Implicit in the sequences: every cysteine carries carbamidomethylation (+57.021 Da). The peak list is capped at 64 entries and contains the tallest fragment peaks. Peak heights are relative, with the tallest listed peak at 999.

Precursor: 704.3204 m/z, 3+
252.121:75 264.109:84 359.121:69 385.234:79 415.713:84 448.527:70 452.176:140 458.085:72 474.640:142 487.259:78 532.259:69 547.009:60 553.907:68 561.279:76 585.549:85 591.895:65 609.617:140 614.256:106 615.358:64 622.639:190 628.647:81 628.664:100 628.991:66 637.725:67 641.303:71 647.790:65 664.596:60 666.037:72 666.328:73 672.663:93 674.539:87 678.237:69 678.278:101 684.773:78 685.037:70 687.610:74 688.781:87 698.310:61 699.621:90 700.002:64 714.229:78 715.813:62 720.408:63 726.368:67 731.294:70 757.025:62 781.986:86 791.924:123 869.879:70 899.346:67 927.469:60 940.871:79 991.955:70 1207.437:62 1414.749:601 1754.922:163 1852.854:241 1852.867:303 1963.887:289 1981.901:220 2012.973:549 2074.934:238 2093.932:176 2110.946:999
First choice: (+42.01)-SEGDS(+79.97)VGESVHGKPSVVYR (confidence 30%); or (+42.01)-SEGDSVGES(+79.97)VHGKPSVVYR (confidence 25%); or (+42.01)-SEGDSVGESVHGKPS(+79.97)VVYR (confidence 5%)
Too few site-determining ions to place the modification firmly.
Peak assignments, taking the likeliest candidate:
| m/z | ion |
|---|---|
| 720.408 | y6 |
| 1414.749 | y13 |
| 1852.854 | y17 |
| 1981.901 | y18 |
| 791.924 | y15-H3PO4 2+ |
| 1963.887 | y18-H2O |
| 698.310 | precursor-H2O 3+ |
| 2110.946 | precursor |

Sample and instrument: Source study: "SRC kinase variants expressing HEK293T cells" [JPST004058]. Sample: Homo sapiens. The sample: strain: HEK293T; material: cell lysate; extract: TiO2 phosphopeptide enrichment; genotype: GFP only (control). For digestion, trypsin was used.